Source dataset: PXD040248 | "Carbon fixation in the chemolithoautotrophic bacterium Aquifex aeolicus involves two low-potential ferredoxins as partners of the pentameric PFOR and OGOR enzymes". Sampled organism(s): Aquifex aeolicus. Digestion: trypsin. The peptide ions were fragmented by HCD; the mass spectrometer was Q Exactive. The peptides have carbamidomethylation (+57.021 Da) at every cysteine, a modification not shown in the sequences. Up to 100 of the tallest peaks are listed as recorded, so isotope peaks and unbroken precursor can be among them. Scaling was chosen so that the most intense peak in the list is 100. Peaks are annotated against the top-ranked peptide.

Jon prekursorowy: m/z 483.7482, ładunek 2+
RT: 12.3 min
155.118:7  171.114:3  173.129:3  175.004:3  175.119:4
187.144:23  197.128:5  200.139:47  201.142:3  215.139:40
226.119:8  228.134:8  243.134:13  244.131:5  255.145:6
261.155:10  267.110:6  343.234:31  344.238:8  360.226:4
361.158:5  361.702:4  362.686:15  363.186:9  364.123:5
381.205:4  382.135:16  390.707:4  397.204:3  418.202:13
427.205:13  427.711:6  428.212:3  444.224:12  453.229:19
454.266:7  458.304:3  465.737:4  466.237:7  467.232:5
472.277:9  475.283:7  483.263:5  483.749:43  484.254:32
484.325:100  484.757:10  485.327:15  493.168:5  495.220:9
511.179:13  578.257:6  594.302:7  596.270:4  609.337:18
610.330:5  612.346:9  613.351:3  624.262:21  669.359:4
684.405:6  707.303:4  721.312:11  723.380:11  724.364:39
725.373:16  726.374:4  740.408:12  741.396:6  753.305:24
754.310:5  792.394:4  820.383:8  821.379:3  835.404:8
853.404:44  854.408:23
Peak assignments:
m/z 343.234: y3 +PVK
m/z 472.277: y4 +E
m/z 609.337: y5 +H
m/z 724.364: y6 +D
m/z 362.686: y6^2
m/z 853.404: y7 +E
m/z 427.205: y7^2
m/z 243.134: b2 +IE
m/z 495.220: b4 +DH
m/z 624.262: b5 +E
m/z 721.312: b6 +P
m/z 361.158: b6^2
m/z 820.383: b7 +V
m/z 454.266: y4-18
m/z 418.202: y7-18^2
m/z 215.139: a2
m/z 596.270: a5
m/z 792.394: a7
m/z 483.749: prec^2
m/z 197.128: PV internal
m/z 267.110: HE internal
m/z 364.123: EDH-18 internal
m/z 382.135: EDH internal
m/z 511.179: EDHE internal
m/z 344.238: y3 isotope
m/z 363.186: y6^2 isotope
m/z 427.711: y7^2 isotope
m/z 428.212: y7^2 2nd isotope
m/z 484.254: prec^2 isotope
m/z 484.757: prec^2 2nd isotope
m/z 725.373: y6 isotope
m/z 726.374: y6 2nd isotope
m/z 821.379: b7 isotope
m/z 854.408: y7 isotope
Rank 1: IEDHEPVK
Est. probability: 0.99
Close rivals: -
PTMs: none | Molecular formula: C42H67N11O15 | Explained intensity: 53% | Protein: 2-isopropylmalate synthase (leuA, O67862) | Protein positions: 387-394 | Organism: Aquifex aeolicus | Residues whose order the peaks leave open: none